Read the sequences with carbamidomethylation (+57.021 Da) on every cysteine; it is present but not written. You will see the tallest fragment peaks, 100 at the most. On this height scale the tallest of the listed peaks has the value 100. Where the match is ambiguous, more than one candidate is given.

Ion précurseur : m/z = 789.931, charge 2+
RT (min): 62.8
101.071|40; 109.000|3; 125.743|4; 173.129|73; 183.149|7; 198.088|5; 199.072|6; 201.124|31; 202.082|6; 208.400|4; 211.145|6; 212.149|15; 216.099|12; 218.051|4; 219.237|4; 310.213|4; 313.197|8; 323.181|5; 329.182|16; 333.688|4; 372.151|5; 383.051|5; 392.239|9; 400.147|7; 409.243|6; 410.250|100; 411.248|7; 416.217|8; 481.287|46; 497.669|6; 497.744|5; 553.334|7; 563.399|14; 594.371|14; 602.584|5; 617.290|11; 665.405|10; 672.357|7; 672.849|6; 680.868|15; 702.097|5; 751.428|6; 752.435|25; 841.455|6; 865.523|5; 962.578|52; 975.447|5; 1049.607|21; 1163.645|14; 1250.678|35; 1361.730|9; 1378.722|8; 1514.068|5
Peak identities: 212.149 (y2 +GK[Label:13C(6)15N(2)]); 313.197 (y3 +T); 410.250 (y4 +P); 481.287 (y5 +A); 594.371 (y6 +L); 665.405 (y7 +A); 752.435 (y8 +S); 865.523 (y9 +I); 962.578 (y10 +P); 1049.607 (y11 +S); 1163.645 (y12 +N); 1250.678 (y13 +S); 1378.722 (y14 +Q); 201.124 (b2 +TV); 329.182 (b3 +Q); 416.217 (b4 +S); 617.290 (b6 +NS); 392.239 (y4-H2O); 1361.730 (y14-NH3); 680.868 (y14-H2O++); 173.129 (a2); 183.149 (PI-CO internal); 198.088 (QS-H2O internal); 202.082 (SN internal); 211.145 (PI internal); 216.099 (QS internal); 553.334 (PISALA internal); 101.071 (imm(Q))
Peptide: TVQSNSPISALAPTGK[Label:13C(6)15N(2)] (prob. 99%)
Elemental formula: C61[13C]6H115N17[15N]2O24
Monoisotopic mass: 1577.8504 Da
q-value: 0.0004
Precursor neutral mass: 1577.847 Da

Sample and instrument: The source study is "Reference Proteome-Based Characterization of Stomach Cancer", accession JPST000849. The sample under study is from Homo sapiens. Digestion: trypsin. Instrument and fragmentation method: Q Exactive, HCD.